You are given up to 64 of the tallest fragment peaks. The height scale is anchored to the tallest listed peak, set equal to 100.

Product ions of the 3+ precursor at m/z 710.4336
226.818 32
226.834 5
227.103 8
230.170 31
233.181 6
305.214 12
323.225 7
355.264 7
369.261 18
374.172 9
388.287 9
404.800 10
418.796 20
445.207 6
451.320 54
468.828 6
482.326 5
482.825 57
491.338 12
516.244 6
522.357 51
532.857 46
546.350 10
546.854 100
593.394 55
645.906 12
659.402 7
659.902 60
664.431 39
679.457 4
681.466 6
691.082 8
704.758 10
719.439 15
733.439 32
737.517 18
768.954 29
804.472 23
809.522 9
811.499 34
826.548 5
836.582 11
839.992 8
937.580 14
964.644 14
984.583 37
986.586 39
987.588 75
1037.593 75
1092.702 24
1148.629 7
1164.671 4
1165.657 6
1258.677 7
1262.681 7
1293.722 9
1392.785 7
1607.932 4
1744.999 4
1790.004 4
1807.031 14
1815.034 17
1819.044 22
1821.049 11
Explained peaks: 451.320 [y(1) +K[TMTpro]], 522.357 [y(2) +A], 593.394 [y(3) +A], 664.431 [y(4) +A], 811.499 [y(5) +F], 1037.593 [y(7) +PE], 1165.657 [y(8) +Q], 1293.722 [y(9) +Q], 1392.785 [y(10) +V], 737.517 [b(1) +[TMTpro]-K[TMTpro]], 369.261 [b(1)++], 836.582 [b(2) +V], 418.796 [b(2)++], 964.644 [b(3) +Q], 482.825 [b(3)++], 1092.702 [b(4) +Q], 546.854 [b(4)++], 659.902 [b(6)++ +PE], 733.439 [b(7)++ +F], 768.954 [b(8)++ +A], 1607.932 [b(9) +A], 804.472 [b(9)++], 839.992 [b(10)++ +A], 1148.629 [y(8)-NH3], 704.758 [prec-NH3+++], 227.103 [int PE], 374.172 [int PEF], 445.207 [int PEFA], 516.244 [int PEFAA], 305.214 [whole tag]
Putative peptide: [TMTpro]-K[TMTpro]VQQPEFAAAK[TMTpro]
Confidence in the match: high, 99%
Close rivals: none in contention
Formula: C79[13C]21H164N18[15N]6O25
Intensity explained: 61%
Backbone bonds with an ion: 9 of 10
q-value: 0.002
Observed mass: 2128.279 Da

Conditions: Digestion enzyme: trypsin. Acquisition instrument: Orbitrap Fusion Lumos.